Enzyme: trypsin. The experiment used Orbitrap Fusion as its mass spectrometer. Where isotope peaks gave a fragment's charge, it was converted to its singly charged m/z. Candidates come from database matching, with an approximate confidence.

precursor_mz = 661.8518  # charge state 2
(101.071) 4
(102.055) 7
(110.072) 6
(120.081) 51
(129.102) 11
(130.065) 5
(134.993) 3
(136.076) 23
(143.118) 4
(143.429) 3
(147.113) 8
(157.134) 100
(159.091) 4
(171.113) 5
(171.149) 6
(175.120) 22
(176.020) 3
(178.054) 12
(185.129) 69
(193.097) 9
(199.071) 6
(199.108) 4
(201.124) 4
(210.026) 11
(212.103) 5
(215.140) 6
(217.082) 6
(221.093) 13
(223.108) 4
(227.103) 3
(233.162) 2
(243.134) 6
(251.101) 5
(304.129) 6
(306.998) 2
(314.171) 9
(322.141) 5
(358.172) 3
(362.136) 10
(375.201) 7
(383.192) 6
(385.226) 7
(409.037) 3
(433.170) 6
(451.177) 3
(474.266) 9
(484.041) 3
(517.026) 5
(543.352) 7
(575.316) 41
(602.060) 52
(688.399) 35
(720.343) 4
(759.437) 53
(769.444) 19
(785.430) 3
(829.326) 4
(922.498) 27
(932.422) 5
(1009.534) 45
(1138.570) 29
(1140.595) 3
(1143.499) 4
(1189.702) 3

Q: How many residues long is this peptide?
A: 12 residues.

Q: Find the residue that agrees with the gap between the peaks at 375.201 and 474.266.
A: Gap 99.065: valine (V), residue mass 99.068.

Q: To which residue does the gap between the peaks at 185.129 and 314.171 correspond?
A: For a gap of 129.042, the match is glutamate (E), with residue mass 129.043.

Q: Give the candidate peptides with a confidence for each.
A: ALESYAITVAER [99%]

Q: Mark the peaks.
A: 102.055 imm E, 136.076 imm Y, 143.118 int. VA-CO, 157.134 a2, 171.113 int. VA, 175.120 y1, 185.129 b2, 199.071 int. ES-H2O, 201.124 int. TV, 215.140 int. IT, 217.082 int. ES, 223.108 int. SY-CO, 243.134 int. LE, 251.101 int. SY, 304.129 int. SYA-H2O, 314.171 b3, 322.141 int. SYA, 358.172 y3-NH3, 375.201 y3, 383.192 b4-H2O, 474.266 y4, 575.316 y5, 688.399 y6, 759.437 y7, 922.498 y8, 1009.534 y9, 1138.570 y10

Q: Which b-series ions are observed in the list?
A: b2 and b3.

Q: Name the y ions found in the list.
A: y1, y3, y4, y5, y6, y7, y8, y9 and y10.

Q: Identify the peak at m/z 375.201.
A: For m/z 375.201, the assignment is y3: the last 3 residues (AER), charge 1+.